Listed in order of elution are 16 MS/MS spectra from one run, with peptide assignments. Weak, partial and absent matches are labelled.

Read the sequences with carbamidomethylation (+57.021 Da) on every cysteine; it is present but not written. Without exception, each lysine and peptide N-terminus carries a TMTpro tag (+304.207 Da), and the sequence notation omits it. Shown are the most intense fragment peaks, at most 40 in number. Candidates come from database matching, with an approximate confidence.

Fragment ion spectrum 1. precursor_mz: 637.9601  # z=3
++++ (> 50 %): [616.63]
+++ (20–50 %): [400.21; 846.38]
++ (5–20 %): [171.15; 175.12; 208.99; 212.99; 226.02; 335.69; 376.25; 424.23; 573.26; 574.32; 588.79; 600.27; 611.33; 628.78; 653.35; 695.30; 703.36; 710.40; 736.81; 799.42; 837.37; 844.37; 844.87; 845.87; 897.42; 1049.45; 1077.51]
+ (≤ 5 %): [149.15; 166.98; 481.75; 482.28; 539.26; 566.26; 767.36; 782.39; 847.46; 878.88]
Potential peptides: {"AM[+15.9949]DECADEGGRPQR": 0.90}
Peaks accounted for: 175.12 y1, 335.69 y6²⁺, 376.25 b1, 400.21 y7²⁺, 573.26 y10²⁺, 574.32 b3-CH4SO, 616.63 p-CH4SO³⁺, 628.78 y11-H2O²⁺, 653.35 y6-NH3, 695.30 y12²⁺, 703.36 b4-CH4SO, 767.36 b4, 782.39 y7-NH3, 799.42 y7, 897.42 y8-NH3, 1049.45 b7-CH4SO

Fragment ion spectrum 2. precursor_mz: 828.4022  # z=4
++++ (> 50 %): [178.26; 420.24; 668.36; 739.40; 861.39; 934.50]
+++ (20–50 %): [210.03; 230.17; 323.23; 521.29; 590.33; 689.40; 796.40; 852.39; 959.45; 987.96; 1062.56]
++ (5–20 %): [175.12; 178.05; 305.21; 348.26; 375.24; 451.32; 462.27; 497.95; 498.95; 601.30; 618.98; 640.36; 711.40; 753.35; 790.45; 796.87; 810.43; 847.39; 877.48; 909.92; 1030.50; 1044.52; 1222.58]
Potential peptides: {"SQASCSLQHSDSEPVGICQGSTVQSSLR with an M+1 precursor": 0.99}
Peaks accounted for: 175.12 y1, 305.21 cleaved tag, 375.24 y3, 462.27 y4, 590.33 y5, 689.40 y6, 753.35 b11²⁺, 790.45 y7, 796.87 b12²⁺, 852.39 b13-H2O²⁺, 861.39 b13²⁺, 877.48 y8, 909.92 b14²⁺, 934.50 y9, 959.45 b15²⁺, 987.96 b16²⁺, 1062.56 y10, 1222.58 y11

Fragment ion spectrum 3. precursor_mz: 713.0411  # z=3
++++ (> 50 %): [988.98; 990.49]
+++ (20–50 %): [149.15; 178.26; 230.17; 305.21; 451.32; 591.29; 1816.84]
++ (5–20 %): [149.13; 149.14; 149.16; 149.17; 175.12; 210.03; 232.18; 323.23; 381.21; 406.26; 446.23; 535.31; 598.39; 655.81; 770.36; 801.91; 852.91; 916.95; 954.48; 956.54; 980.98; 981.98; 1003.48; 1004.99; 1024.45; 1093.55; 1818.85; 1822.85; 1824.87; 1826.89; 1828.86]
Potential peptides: {"TEQGPQVDETQFK with a sodium ion in place of a proton (+21.982 Da) (unlocalised)": 0.40, "none of these": 0.60}
Peaks accounted for: 305.21 cleaved tag, 406.26 b1, 451.32 y1, 535.31 b2, 598.39 y2, 801.91 y11²⁺, 956.54 y5, 1093.55 y6

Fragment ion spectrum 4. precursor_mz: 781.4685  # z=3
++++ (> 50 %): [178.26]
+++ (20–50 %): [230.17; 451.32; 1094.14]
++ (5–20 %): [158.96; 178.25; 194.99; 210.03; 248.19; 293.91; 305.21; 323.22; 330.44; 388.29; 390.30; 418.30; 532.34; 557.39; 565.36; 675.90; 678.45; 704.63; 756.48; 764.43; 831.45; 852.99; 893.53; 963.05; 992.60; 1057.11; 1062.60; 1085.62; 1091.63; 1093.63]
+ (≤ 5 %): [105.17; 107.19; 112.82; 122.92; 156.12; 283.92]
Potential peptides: {"INSPN[+0.9840]SKVNTLNK": 0.95}
Peaks accounted for: 305.21 cleaved tag, 390.30 a1, 418.30 b1, 451.32 y1, 532.34 b2, 565.36 y2, 675.90 b7²⁺, 678.45 y3, 756.48 y8²⁺, 831.45 b5, 893.53 y5, 963.05 y12²⁺, 992.60 y6

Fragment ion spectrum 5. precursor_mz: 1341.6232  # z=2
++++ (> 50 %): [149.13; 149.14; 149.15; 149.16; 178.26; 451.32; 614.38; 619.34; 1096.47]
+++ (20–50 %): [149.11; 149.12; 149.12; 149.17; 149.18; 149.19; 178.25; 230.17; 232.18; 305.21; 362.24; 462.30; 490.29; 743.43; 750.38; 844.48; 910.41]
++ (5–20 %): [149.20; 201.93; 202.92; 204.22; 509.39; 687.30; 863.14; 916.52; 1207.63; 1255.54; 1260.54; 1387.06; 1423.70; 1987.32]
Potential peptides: {"GQEMCADYSEN[+0.9840]TFTEYK": 0.55, "GQEMCADYSENTFTEYK with an M+1 precursor": 0.35}
Deamidation and a 13C precursor both add about 1 Da.
Peaks accounted for, taking the likeliest candidate: 305.21 cleaved tag, 362.24 b1, 451.32 y1, 462.30 a2, 490.29 b2, 614.38 y2, 619.34 b3, 743.43 y3, 750.38 b4, 844.48 y4, 910.41 b5, 1096.47 b7, 1423.70 y9

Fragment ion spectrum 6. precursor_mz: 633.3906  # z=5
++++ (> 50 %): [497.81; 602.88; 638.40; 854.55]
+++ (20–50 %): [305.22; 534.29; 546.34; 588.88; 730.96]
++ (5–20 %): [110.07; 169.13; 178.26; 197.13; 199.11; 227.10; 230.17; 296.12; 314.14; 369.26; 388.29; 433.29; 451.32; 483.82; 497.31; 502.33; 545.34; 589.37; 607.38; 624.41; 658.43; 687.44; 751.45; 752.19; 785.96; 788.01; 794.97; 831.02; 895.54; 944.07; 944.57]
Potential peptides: {"KQEPIAPESISSKPVIVTGLR with an M+1 precursor": 0.99}
Peaks accounted for: 169.13 internal PV-CO, 197.13 internal PV, 199.11 internal EP-CO, 227.10 internal EP, 296.12 internal PES-H2O, 305.22 cleaved tag, 314.14 internal PES, 369.26 b1²⁺, 433.29 b2²⁺, 497.81 b3²⁺, 545.34 y5, 546.34 b4²⁺, 589.37 internal SSK-H2O, 602.88 b5²⁺, 607.38 internal SSK, 638.40 b6²⁺, 658.43 y6, 687.44 y10²⁺, 730.96 y11²⁺, 751.45 b8²⁺, 785.96 b9-H2O²⁺, 794.97 b9²⁺, 831.02 y13²⁺, 854.55 y8, 895.54 y14²⁺, 944.07 y15²⁺, 944.57 y15²⁺ iso1

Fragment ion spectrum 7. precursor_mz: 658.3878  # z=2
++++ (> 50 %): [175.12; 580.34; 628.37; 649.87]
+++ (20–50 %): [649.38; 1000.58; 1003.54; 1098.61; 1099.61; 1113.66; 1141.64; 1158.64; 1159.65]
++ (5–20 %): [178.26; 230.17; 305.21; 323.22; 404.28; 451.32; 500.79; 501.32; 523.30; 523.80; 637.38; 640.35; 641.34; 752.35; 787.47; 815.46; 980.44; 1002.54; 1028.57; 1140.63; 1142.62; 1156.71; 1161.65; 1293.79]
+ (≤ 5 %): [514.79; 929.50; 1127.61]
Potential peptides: {"VFLENVIR with a sodium ion in place of a proton (+21.982 Da); the site is not settled": 0.90}
Peaks accounted for: 175.12 y1, 305.21 cleaved tag, 404.28 b1, 501.32 y4, 649.38 p-H2O²⁺, 649.87 p-NH3²⁺, 787.47 a4, 815.46 b4, 929.50 b5, 1000.58 a6, 1028.57 b6

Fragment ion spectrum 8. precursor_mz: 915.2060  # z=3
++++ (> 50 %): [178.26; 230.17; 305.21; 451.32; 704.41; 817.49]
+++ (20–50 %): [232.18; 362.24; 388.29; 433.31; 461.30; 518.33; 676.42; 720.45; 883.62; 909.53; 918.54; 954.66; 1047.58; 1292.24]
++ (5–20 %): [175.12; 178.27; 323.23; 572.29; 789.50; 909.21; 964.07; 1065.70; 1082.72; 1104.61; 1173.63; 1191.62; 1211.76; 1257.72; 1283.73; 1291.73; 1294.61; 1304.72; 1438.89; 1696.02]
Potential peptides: {"GVGWLTEGSLNLEQAKK with an M+1 precursor": 0.99}
Peaks accounted for: 305.21 cleaved tag, 362.24 b1, 433.31 a2, 451.32 y1, 461.30 b2, 518.33 b3, 676.42 a4, 704.41 b4, 789.50 a5, 817.49 b5, 883.62 y2, 909.21 p-NH3³⁺, 918.54 b6, 954.66 y3, 1047.58 b7, 1065.70 y4-NH3, 1082.72 y4, 1104.61 b8, 1173.63 b9-H2O, 1191.62 b9, 1211.76 y5, 1304.72 b10, 1438.89 y7, 1696.02 y10

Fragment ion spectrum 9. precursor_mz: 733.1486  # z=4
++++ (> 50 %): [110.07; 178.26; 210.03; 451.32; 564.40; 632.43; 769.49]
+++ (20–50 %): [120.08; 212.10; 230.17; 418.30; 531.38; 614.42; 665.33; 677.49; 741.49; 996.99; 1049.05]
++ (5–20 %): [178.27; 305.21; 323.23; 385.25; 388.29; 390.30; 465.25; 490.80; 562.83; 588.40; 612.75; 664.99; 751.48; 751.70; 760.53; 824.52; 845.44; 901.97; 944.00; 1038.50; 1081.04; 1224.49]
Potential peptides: {"IITHPNFNGNTLDNDIM[+15.9949]LIK + a sodium ion in place of a proton (+21.982 Da) (site open)": 0.90}
Peaks accounted for: 110.07 immonium H, 120.08 immonium F, 212.10 internal PN, 305.21 cleaved tag, 385.25 b4²⁺, 390.30 a1, 418.30 b1, 451.32 y1, 490.80 b6²⁺, 531.38 b2, 564.40 y2, 614.42 b3-H2O, 632.43 b3, 677.49 y3, 741.49 a4, 751.48 b4-H2O, 760.53 y4-CH4SO, 769.49 b4, 824.52 y4, 901.97 y13²⁺, 996.99 b15²⁺, 1049.05 y16-CH4SO²⁺, 1081.04 y16²⁺

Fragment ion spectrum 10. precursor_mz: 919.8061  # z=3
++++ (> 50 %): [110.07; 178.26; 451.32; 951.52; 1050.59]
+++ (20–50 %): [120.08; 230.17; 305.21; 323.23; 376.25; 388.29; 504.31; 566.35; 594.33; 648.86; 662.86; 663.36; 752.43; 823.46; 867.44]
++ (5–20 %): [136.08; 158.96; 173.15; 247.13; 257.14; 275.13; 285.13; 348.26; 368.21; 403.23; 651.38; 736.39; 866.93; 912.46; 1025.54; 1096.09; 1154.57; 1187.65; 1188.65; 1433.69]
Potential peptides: {"AQFTAQVHHFMELCWDK with an M+1 precursor": 0.99}
Peaks accounted for: 110.07 immonium H, 120.08 immonium F, 247.13 internal HH-CO, 257.14 internal HF-CO, 275.13 internal HH, 285.13 internal HF, 305.21 cleaved tag, 348.26 a1, 376.25 b1, 451.32 y1, 504.31 b2, 566.35 y2, 594.33 b8²⁺, 651.38 b3, 662.86 b9²⁺, 663.36 b9²⁺ iso1, 736.39 b10²⁺, 752.43 b4, 823.46 b5, 912.46 y4, 951.52 b6, 1025.54 y5, 1050.59 b7, 1187.65 b8, 1188.65 b8 iso1

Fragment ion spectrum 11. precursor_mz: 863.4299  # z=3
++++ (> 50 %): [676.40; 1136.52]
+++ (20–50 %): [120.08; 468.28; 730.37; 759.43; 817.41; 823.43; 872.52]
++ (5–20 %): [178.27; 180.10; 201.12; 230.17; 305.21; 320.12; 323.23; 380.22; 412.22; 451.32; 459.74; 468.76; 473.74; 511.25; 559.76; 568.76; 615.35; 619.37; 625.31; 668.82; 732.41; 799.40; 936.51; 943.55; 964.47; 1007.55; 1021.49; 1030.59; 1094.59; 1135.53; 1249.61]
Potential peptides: {"YFDSFGDLSSASAIM[+15.9949]GN[-17.0265]AK": 0.40, "none of these": 0.60}
Peaks accounted for: 120.08 immonium F, 201.12 internal LS, 305.21 cleaved tag, 320.12 internal FGD, 380.22 y5-CH4SO²⁺, 412.22 y5²⁺, 451.32 y1, 468.28 b1, 468.76 y6²⁺, 615.35 b2, 619.37 y3, 676.40 y4, 730.37 b3, 759.43 y5-CH4SO, 799.40 b4-H2O, 817.41 b4, 823.43 y5, 872.52 y6-CH4SO, 936.51 y6, 943.55 y7-CH4SO, 964.47 b5, 1007.55 y7, 1021.49 b6, 1030.59 y8-CH4SO, 1094.59 y8, 1136.52 b7, 1249.61 b8

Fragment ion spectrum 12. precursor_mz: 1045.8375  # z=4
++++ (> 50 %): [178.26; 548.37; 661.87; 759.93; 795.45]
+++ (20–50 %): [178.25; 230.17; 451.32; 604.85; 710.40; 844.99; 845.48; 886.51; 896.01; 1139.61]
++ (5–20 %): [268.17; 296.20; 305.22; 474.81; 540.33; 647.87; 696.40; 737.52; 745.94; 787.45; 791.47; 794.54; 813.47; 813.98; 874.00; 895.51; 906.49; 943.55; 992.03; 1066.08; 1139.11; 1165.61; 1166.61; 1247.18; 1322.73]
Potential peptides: {"KGPGMENPVAVTIFFGANDSSLKDENPK with an M+1 precursor": 0.90}
Peaks accounted for: 268.17 internal PVA, 305.22 cleaved tag, 451.32 y1, 474.81 b4²⁺, 540.33 b5²⁺, 548.37 y2, 604.85 b6²⁺, 661.87 b7²⁺, 710.40 b8²⁺, 737.52 b1, 759.93 b9²⁺, 791.47 y4, 794.54 b2, 795.45 b10²⁺, 813.47 y9²⁺, 813.98 y9²⁺ iso1, 844.99 b11²⁺, 845.48 b11²⁺ iso1, 886.51 b12-H2O²⁺, 895.51 b12²⁺, 896.01 b12²⁺ iso1, 906.49 y5, 943.55 b13-NH3²⁺, 992.03 y13²⁺, 1139.11 y15²⁺, 1139.61 y15²⁺ iso1, 1322.73 b7

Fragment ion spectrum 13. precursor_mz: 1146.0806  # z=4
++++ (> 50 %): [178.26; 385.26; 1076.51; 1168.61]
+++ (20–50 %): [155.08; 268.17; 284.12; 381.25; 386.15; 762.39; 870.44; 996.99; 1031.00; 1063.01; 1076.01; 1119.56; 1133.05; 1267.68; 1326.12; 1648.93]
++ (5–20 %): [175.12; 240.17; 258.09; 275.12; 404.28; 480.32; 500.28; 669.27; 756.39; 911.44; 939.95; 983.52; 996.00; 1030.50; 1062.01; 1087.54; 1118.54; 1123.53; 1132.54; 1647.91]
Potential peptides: {"VNEDTMEPLRDSEGLCIPCQPGEPGLLVGQINQQDPLR with an M+2 precursor": 0.90}
Peaks accounted for: 175.12 y1, 268.17 internal PGL, 284.12 internal PGE, 381.25 internal PGLL, 385.26 y3, 386.15 internal PCQ, 404.28 b1, 480.32 internal PGLLV, 500.28 y4, 669.27 internal PCQPGE, 756.39 y6, 762.39 b4, 870.44 y7, 983.52 y8, 996.00 b15²⁺, 1076.01 b16²⁺, 1076.51 b16²⁺ iso1, 1123.53 b7, 1132.54 b17²⁺, 1133.05 b17²⁺ iso1, 1168.61 y10, 1267.68 y11, 1647.91 y15, 1648.93 y15 iso1

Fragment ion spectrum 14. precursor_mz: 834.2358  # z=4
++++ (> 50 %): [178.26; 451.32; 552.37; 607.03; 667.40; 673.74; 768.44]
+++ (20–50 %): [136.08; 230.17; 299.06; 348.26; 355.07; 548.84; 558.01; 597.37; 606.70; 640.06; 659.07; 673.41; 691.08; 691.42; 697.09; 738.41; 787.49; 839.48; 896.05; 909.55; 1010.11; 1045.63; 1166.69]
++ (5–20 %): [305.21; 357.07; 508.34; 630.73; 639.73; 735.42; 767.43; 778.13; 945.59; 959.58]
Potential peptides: {"RKDGLALGPGPFVTALEYATDTK with an M+1 precursor": 0.90}
Peaks accounted for: 136.08 immonium Y, 305.21 cleaved tag, 451.32 y1, 552.37 y2, 606.70 b12³⁺, 607.03 b12³⁺ iso1, 639.73 b13³⁺, 640.06 b13³⁺ iso1, 667.40 y3, 673.41 b14³⁺, 673.74 b14³⁺ iso1, 697.09 b15³⁺, 768.44 y4, 787.49 b10²⁺, 839.48 y5, 909.55 b12²⁺

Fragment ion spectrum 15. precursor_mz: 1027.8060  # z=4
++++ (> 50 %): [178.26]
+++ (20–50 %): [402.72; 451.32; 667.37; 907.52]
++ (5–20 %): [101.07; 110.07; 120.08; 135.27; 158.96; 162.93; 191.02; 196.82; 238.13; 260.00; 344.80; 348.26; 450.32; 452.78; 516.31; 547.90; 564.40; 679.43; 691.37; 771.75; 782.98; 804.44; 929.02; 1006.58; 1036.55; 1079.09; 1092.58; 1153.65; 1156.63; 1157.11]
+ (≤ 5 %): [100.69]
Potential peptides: {"SFQHLLQTLNRPDSELQLSTGN[+0.9840]GLFVNNDLK": 0.45, "SFQHLLQTLN[+0.9840]RPDSELQLSTGNGLFVNNDLK": 0.30, "SFQHLLQ[+0.9840]TLNRPDSELQLSTGNGLFVNNDLK": 0.05, "SFQHLLQTLNRPDSELQ[+0.9840]LSTGNGLFVNNDLK": 0.05}
Peaks accounted for, taking the likeliest candidate: 101.07 immonium Q, 110.07 immonium H, 120.08 immonium F, 402.72 b4²⁺, 451.32 y1, 564.40 y2, 667.37 b3, 679.43 y3, 804.44 b4, 907.52 y5, 1006.58 y6, 1092.58 b16²⁺, 1153.65 y7, 1156.63 b17²⁺

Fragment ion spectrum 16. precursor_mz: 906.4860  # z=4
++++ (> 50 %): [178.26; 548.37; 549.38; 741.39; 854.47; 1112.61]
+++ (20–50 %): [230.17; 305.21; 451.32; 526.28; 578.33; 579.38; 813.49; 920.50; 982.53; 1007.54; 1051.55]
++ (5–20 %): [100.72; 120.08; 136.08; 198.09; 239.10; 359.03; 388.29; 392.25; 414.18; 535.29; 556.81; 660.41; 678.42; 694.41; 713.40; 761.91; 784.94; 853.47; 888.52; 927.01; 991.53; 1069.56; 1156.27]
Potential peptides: {"SWYIQSLMDLVEFHEKSPEDQK with an M+1 precursor": 0.99}
Peaks accounted for: 120.08 immonium F, 136.08 immonium Y, 305.21 cleaved tag, 392.25 b1, 414.18 internal EFH, 451.32 y1, 578.33 b2, 579.38 y2, 694.41 y3, 713.40 a3, 741.39 b3, 761.91 y20⁴⁺, 784.94 y8²⁺, 853.47 y9²⁺, 854.47 b4, 920.50 y5, 927.01 y10²⁺, 982.53 b5, 991.53 y11²⁺, 1007.54 y6, 1051.55 b6-H2O, 1069.56 b6

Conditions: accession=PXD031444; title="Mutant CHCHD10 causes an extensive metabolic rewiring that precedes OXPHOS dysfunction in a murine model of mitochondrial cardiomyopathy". Derived from Mus musculus. The sample: material: heart. The digest was prepared with trypsin. The fragmentation method was HCD, and the measurements were made on Orbitrap Fusion Lumos.